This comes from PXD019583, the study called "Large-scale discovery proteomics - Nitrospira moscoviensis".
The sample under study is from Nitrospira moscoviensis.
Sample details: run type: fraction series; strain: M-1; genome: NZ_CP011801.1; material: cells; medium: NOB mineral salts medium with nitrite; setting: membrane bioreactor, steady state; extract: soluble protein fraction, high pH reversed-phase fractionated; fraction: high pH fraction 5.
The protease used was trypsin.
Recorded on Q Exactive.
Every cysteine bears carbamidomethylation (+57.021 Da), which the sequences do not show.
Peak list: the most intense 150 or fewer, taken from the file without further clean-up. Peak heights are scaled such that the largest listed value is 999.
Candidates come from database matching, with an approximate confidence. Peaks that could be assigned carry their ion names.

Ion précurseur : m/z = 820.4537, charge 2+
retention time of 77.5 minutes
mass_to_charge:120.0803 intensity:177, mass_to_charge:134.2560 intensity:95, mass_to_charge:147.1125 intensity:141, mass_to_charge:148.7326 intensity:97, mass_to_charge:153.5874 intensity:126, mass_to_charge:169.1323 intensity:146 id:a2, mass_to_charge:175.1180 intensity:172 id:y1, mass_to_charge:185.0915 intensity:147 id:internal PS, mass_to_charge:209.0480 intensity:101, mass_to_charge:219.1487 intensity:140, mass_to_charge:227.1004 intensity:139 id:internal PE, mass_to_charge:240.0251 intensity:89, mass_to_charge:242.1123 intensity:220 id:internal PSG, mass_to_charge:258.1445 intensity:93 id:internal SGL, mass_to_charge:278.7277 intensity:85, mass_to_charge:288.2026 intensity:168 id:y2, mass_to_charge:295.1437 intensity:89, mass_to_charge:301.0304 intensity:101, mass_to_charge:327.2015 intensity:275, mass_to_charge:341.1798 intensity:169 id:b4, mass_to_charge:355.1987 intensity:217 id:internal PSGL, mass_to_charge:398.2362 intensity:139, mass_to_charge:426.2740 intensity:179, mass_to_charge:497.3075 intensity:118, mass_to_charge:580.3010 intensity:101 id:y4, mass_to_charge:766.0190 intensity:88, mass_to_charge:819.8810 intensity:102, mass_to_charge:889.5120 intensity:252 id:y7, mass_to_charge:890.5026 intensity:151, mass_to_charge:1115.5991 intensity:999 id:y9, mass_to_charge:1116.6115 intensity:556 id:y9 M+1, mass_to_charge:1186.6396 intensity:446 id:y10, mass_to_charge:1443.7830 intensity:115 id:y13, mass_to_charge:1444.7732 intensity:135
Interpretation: VPSGLAPEPLVYELR 99%
Modified residues: none; Cleavages seen: 8 of 14; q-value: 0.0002; Source protein: Putative Uncharacterized ABC-type transport system, permease component YbbP (NITMOv2_0267, A0A0K2G6V5); Residues: 232-246; Residues whose order the peaks leave open: V1-P2, S3-G4, P7-E8, P9-V11, Y12-E13